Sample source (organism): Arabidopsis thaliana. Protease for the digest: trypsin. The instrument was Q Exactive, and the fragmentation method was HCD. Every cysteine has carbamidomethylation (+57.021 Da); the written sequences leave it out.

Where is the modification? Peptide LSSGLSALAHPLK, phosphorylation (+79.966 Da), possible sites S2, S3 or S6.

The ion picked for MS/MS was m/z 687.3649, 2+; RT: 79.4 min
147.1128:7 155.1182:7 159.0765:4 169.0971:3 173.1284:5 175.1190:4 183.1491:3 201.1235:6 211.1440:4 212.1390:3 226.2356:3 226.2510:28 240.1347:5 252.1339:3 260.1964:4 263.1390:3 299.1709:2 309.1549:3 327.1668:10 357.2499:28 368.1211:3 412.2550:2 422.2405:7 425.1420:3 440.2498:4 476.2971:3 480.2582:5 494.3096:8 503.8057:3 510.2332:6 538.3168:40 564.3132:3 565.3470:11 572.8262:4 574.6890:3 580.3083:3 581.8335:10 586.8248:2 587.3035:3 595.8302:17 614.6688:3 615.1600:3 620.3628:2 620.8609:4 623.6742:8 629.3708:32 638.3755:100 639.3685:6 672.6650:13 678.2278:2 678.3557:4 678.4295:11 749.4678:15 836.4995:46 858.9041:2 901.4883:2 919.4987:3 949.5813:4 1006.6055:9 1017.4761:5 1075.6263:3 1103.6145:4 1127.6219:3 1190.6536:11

The ions b2+ at 201.1235 and y11++ at 587.3035 fit S3 and not S2. Agreement with y8+ at 836.4995, y9+ at 949.5813 and y10+ at 1006.6055 is found for S3 but not for S6. Result: site S3, LSS(ph)GLSALAHPLK.

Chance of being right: 0.99
What each peak is: y1+ (147.1128); int(SA) (159.0765); a2+ (173.1284); int(PL-CO) (183.1491); b2+ (201.1235); int(PL) (211.1440); y2+ (260.1964); b4-H3PO4+ (327.1668); y3+ (357.2499); b3+ (368.1211); b4+ (425.1420); b5-H3PO4+ (440.2498); y4-H2O+ (476.2971); y4+ (494.3096); y10++ (503.8057); y11-H3PO4++ (538.3168); y5+ (565.3470); y12-H3PO4++ (581.8335); y11++ (587.3035); parent-H3PO4++ (638.3755); parent-H2O++ (678.3557); y6+ (678.4295); y7+ (749.4678); y8+ (836.4995); b10-H3PO4+ (919.4987); y9+ (949.5813); y10+ (1006.6055); b10+ (1017.4761); y11-H3PO4+ (1075.6263)